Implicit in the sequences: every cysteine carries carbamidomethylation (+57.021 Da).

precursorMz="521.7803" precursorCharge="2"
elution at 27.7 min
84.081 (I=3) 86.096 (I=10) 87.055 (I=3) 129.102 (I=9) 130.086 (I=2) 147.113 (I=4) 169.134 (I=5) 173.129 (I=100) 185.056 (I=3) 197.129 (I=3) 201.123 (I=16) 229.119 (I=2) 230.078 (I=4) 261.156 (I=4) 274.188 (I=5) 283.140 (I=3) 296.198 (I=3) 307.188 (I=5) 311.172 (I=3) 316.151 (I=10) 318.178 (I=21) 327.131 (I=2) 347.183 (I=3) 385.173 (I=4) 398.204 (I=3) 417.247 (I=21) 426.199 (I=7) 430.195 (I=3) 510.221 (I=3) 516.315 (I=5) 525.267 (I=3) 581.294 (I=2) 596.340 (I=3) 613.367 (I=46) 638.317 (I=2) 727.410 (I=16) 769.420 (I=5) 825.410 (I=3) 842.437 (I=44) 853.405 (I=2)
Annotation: a2 = 173.129, y6 = 613.367, y8 = 842.437, y3 = 318.178, y4 = 417.247, b2 = 201.123, y7 = 727.410, b3 = 316.151, imm L/I = 86.096, y1-H2O = 129.102, DNPV internal = 426.199, y6^2 = 307.188, y5 = 516.315, PV-CO internal = 169.134, DN internal = 230.078, y2 = 261.156, y1 = 147.113, y8-NH3 = 825.410, PV internal = 197.129, b5-NH3 = 510.221, y6-NH3 = 596.340, imm K-NH3 = 84.081, imm N = 87.055, PVV internal = 296.198, b4 = 430.195, NPV internal = 311.172, LD internal = 229.119, DNP internal = 327.131, y1-NH3 = 130.086
Proposed peptide: SLDNPVVGNK (secure)
Mods: none
Formula: C44H75N13O16
Calculated monoisotopic mass: 1041.5455 Da
Cleavages seen: 8 of 9
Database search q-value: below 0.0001
Protein: Urease accessory protein UreH-like transmembrane domain-containing protein (KIW84_074132, A0A9D5A014)
Position in protein: 264-273

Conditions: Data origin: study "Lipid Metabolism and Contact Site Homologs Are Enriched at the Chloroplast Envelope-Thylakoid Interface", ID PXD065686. The sample originates from Lathyrus oleraceus. Recorded for this sample: material: chloroplast membrane fraction; extract: sucrose gradient membrane fraction, in-gel tryptic digest. Digestion: trypsin. Instrument for these spectra: Orbitrap Eclipse.